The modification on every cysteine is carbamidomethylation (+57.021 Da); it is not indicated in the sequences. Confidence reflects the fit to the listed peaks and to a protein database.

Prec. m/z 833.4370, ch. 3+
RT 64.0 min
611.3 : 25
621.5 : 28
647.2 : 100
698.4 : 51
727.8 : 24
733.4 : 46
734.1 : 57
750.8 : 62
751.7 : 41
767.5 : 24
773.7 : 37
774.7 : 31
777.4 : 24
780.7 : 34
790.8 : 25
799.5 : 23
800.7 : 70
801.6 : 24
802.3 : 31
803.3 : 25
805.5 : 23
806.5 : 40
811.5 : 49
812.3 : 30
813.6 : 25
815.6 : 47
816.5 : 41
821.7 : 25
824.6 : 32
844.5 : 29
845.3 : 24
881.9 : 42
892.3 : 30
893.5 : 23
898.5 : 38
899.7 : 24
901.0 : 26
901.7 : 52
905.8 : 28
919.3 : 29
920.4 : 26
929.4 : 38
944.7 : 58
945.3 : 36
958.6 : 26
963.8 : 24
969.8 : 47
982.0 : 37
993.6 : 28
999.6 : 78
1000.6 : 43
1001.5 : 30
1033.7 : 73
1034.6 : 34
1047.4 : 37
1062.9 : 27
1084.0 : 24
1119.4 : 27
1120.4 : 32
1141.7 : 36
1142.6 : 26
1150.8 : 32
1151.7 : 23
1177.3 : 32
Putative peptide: LLRYESSALPAGQLTSLSDYASR
P(correct): 90%
Theoretical neutral mass: 2497.2813 Da; Share of listed intensity explained: 31%; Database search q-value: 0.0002; Order taken from the database: L1-L9, P10-L14, D19-Y20, S22-R23
Fragment matches: y5 = 611.3, y6 = 698.4, y7 = 811.5, y8 = 898.5, y9 = 999.6, y14++ = 733.4, b9 = 1033.7, b14++ = 750.8, b16++ = 844.5, b17++ = 901.0, b18++ = 944.7, b20++ = 1084.0, b21++ = 1119.4, y7 M+1 = 812.3, y8 M+1 = 899.7, y9 M+1 = 1000.6, b9 M+1 = 1034.6

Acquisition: Biological source: Rattus norvegicus. Sample details: material: neonatal rat cardiomyocytes, membrane protein fraction. Proteolysis was carried out with trypsin. MS instrument: Orbitrap Fusion Lumos. Expect fragment mass errors of up to 0.5 m/z.